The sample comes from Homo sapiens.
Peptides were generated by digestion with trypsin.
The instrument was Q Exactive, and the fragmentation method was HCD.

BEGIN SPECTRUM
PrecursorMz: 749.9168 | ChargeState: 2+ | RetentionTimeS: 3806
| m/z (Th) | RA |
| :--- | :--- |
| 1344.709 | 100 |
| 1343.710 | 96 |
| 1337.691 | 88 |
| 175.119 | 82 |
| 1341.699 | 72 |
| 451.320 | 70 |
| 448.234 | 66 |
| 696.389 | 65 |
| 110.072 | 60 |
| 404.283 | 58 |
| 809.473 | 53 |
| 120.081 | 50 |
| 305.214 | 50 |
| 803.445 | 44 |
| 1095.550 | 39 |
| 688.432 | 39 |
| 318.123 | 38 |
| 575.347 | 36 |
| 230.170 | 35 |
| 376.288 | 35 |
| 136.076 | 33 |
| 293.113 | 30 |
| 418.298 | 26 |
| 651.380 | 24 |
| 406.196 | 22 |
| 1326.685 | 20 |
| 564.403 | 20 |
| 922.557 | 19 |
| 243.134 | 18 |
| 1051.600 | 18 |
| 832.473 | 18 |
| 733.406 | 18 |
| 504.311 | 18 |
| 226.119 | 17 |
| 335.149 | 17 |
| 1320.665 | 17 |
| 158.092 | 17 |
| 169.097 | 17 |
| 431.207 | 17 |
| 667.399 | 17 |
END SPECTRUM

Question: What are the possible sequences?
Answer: [+304.2071]-VYEILELC[+57.0215]R (firm)

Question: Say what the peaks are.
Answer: {"y1+": 175.119, "y2+": 335.149, "y3+": 448.234, "y6+": 803.445, "y8+": 1095.550, "b1+": 404.283, "b3+": 696.389, "b4+": 809.473, "b5+": 922.557, "b6+": 1051.600, "y1-NH3+": 158.092, "y2-NH3+": 318.123, "y3-NH3+": 431.207, "a1+": 376.288, "internal-YEI": 406.196, "Imm-Y": 136.076, "intact tag": 305.214}